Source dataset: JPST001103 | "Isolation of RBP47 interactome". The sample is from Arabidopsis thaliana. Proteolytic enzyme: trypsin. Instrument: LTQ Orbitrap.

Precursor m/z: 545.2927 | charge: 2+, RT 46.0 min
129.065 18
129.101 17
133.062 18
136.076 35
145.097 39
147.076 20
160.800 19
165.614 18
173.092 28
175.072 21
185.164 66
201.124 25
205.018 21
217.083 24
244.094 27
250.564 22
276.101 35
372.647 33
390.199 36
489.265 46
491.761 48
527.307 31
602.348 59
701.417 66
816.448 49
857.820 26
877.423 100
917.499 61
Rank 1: ATTDVLVNEK
Confidence: near certain
Close rivals: n/a
Formula: C46H80N12O18
Monoisotopic mass: 1088.5714 Da
Error: -0.5 ppm
Bonds covered: 6 of 9
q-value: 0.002
Residues whose order the peaks leave open: A1-T2, N8-K10
Interpreted peaks: 390.199 [y3] | 489.265 [y4] | 602.348 [y5] | 701.417 [y6] | 816.448 [y7] | 917.499 [y8] | 173.092 [b2] | 129.101 [y1-H2O] | 145.097 [a2]